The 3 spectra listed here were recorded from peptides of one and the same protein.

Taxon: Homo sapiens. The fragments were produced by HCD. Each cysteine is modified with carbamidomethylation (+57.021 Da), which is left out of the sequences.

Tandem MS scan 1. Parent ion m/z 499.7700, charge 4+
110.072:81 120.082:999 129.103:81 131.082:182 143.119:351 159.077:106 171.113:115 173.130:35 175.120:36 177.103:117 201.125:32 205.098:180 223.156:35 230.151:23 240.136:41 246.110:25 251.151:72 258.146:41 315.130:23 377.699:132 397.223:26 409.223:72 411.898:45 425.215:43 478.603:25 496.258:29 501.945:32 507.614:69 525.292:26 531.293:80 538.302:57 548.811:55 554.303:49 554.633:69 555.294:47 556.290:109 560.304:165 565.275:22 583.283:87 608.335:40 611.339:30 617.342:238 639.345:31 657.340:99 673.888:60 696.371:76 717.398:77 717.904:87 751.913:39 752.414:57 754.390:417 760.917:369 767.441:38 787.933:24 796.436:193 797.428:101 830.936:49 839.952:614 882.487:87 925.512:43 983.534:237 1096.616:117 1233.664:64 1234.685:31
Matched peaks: 110.072: imm(H) | 120.082: imm(F) | 131.082: int(SA-CO) | 143.119: int(GI-CO) | 159.077: int(SA) | 171.113: int(GI) | 173.130: int(IS-CO) | 175.120: y1 | 177.103: a2 | 201.125: int(IS) | 205.098: b2 | 223.156: int(LH-CO) | 230.151: int(TK) | 240.136: int(GIS-H2O) | 246.110: int(SAS) | 251.151: int(LH) | 258.146: int(GIS) | 377.699: y6++ | 409.223: y3 | 411.898: y10+++ | 425.215: int(SSLH) | 478.603: y12+++ | 507.614: y13+++ | 531.293: y14+++ | 548.811: y9++ | 556.290: y4 | 560.304: y15+++ | 608.335: y10-H2O++ | 617.342: y10++ | 657.340: y5 | 673.888: y11++ | 717.398: y12++ | 717.904: y12++ 13C | 751.913: y13-H2O++ | 752.414: y13-H2O++ 13C | 754.390: y6 | 760.917: y13++ | 796.436: y14++ | 839.952: y15++ | 882.487: y7 | 983.534: y8 | 1096.616: y9
Interpretation: FGISASSLHLTKPTFFSR
P(correct): 90%

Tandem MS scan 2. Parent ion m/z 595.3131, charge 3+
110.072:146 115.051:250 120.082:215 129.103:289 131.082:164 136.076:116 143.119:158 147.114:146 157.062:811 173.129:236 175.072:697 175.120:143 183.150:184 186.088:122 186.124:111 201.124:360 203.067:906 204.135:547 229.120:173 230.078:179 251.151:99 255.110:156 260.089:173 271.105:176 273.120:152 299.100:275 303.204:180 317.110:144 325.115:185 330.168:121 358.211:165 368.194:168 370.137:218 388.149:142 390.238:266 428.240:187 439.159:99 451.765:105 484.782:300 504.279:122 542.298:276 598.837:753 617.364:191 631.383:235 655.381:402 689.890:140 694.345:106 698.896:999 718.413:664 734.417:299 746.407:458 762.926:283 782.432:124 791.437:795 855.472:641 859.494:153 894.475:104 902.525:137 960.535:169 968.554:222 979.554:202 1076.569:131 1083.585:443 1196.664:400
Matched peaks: 110.072: imm(H) | 115.051: int(GG) | 129.103: y1-H2O | 147.114: y1 | 173.129: int(SI-CO) | 175.072: a2 | 186.088: int(GGA) | 186.124: y2-H2O | 201.124: int(SI) | 203.067: b2 | 204.135: y2 | 229.120: int(LD) | 230.078: int(DGG) | 251.151: int(LH) | 260.089: b3 | 273.120: int(GGAS) | 299.100: b4-H2O | 303.204: y3 | 317.110: b4 | 370.137: b5-H2O | 388.149: b5 | 390.238: y4 | 428.240: y9++ | 484.782: y10++ | 542.298: y11++ | 598.837: y12++ | 631.383: y7 | 655.381: y13++ | 689.890: y14-H2O++ | 698.896: y14++ | 718.413: y8 | 734.417: y15++ | 762.926: y16++ | 782.432: y17-H2O++ | 791.437: y17++ | 855.472: y9 | 968.554: y10 | 1083.585: y11 | 1196.664: y12
Interpretation: SDGGASILDLHSGALSVGK
P(correct): 99%

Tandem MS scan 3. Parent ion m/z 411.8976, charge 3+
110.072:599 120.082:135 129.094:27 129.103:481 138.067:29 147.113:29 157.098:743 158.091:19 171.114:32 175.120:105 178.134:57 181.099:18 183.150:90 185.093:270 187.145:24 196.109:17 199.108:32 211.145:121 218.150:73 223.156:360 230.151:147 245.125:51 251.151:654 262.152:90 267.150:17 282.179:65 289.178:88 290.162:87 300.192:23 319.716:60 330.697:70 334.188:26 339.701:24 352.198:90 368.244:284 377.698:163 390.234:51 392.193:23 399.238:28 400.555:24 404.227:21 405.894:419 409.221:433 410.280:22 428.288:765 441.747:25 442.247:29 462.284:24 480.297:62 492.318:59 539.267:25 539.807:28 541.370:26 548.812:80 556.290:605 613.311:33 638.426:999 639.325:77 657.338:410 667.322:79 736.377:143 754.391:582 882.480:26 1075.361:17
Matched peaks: 110.072: imm(H) | 120.082: imm(F) | 158.091: y1-NH3 | 171.114: int(PT-CO) | 175.120: y1 | 181.099: int(PT-H2O) | 196.109: y3-H2O++ | 199.108: int(PT) | 223.156: a2 | 230.151: int(TK) | 245.125: y2-NH3 | 251.151: b2 | 262.152: y2 | 289.178: b5++ | 330.697: b6-H2O++ | 334.188: b3-H2O | 339.701: b6++ | 352.198: b3 | 377.698: y6++ | 392.193: y3-NH3 | 404.227: b7-H2O++ | 405.894: p-H2O+++ | 409.221: y3 | 441.747: y7++ | 462.284: b4-H2O | 480.297: b4 | 539.267: y4-NH3 | 539.807: y9-H2O++ | 548.812: y9++ | 556.290: y4 | 639.325: y5-H2O | 657.338: y5 | 736.377: y6-H2O | 754.391: y6 | 882.480: y7
Interpretation: HLTKPTFFSR
P(correct): 99%

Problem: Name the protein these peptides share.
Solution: 2-oxoglutarate and iron-dependent oxygenase domain-containing protein 3 (OGFOD3, Q6PK18).

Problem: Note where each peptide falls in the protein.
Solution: SDGGASILDLHSGALSVGK (138-156), FGISASSLHLTKPTFFSR (196-213), HLTKPTFFSR (204-213).

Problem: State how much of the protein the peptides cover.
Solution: Coverage by residue: 37 of 319 (12%).